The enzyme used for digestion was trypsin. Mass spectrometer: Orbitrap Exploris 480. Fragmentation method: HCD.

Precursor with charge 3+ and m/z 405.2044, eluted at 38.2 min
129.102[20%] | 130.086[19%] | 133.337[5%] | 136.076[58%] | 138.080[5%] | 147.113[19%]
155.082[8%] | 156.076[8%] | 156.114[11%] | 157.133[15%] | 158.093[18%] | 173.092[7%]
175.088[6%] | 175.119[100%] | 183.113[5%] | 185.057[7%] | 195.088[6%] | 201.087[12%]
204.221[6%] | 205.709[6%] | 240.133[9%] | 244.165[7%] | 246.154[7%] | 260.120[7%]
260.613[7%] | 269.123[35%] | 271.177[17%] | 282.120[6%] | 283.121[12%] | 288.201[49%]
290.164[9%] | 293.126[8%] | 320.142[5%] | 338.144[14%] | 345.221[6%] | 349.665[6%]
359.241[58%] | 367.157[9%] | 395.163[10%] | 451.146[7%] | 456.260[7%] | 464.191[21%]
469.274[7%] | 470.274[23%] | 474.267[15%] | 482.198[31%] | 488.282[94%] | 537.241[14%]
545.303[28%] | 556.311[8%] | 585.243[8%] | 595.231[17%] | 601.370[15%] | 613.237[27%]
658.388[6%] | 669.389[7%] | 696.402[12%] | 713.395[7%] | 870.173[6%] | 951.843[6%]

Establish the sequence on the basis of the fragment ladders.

The neutral mass is 1212.591 Da for the 3+ precursor at m/z 405.2044.

y ladder as read from the C-terminus, with water plus a proton (19.018) as the base:
y1 175.119: +156.101 = R
y2 288.201: +113.082 = L/I
y3 359.241: +71.040 = A
y4 488.282: +129.041 = E
y5 601.370: +113.088 = L/I
Remainder from the last y ion to MH+: 612.23 = a gap that this step does not resolve

b series, read from the N-terminus, starting from a proton (1.007):
b2 201.087: +200.080 = a gap consistent with A + E
b3 338.144: +137.057 = H
b4 395.163: +57.019 = G
b5 482.198: +87.035 = S
b6 613.237: +131.039 = M

These singly charged ions give only part of the sequence: (200.080 Da)HGSMLEALR. Any L could be I.

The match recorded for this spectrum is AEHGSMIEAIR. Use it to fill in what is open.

200.080 = AE (calculated 200.080)
Total: 1212.592 Da calculated, 1212.591 Da from the precursor.

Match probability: 0.99
Fragment matches: 158.093 [y1-NH3], 173.092 [a2], 175.119 [y1], 195.088 [HG internal], 201.087 [b2], 271.177 [y2-NH3], 282.120 [HGS internal], 288.201 [y2], 338.144 [b3], 359.241 [y3], 395.163 [b4], 464.191 [b5-H2O], 470.274 [y4-H2O], 482.198 [b5], 488.282 [y4], 585.243 [a6], 595.231 [b6-H2O], 601.370 [y5], 613.237 [b6]